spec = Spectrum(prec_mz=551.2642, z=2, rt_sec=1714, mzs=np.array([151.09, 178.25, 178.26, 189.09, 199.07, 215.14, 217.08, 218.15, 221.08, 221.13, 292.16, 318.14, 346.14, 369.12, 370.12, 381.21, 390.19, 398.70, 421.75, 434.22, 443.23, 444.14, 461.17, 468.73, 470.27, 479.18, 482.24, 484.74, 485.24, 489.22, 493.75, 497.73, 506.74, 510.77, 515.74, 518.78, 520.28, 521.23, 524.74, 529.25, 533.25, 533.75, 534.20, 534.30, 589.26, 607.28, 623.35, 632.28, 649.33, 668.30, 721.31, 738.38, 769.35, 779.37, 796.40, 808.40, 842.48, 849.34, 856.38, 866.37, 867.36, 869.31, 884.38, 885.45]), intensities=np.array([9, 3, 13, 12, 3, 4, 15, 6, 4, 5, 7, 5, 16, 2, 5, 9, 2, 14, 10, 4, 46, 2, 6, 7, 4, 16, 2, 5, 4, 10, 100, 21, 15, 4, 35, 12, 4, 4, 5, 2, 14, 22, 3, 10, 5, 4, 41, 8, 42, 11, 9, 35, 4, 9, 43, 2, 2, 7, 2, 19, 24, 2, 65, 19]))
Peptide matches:
#1 DTFDKNYKA	99%
Molecular formula: C49H72N12O17
Calculated monoisotopic mass: 1100.5138 Da
Mass error: +0.0 ppm
Matched intensity: 61%
Bond coverage: 8 of 8
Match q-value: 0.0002
Taxon: Homo sapiens
Measured neutral mass: 1100.514 Da
Fragment ions:
a2: 189.09
b2-18: 199.07
b2: 217.08
y2: 218.15
internal YK: 292.16
b3-18: 346.14
y3: 381.21
y7-18^2+: 434.22
y7^2+: 443.23
b4-18: 461.17
b4: 479.18
y8-18^2+: 484.74
y8-17^2+: 485.24
y8^2+: 493.75
b8-18^2+: 497.73
b8^2+: 506.74
internal DKNY: 521.23
internal KNYK: 534.30
b5-18: 589.26
b5: 607.28
y5: 623.35
b6: 721.31
y6: 738.38
a7: 856.38
b7-18: 866.37
b7-17: 867.36
b7: 884.38
y7: 885.45

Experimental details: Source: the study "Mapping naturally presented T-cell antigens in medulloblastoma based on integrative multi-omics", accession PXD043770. Taxonomy: Homo sapiens. Experimental condition: material: brain tumor tissue; clinical group: medulloblastoma; extract: HLA class I immunoprecipitation (W6/32). The spectra come from peptides that were not subjected to protease digestion. Instrument: Orbitrap Fusion Lumos (fragmentation by CID).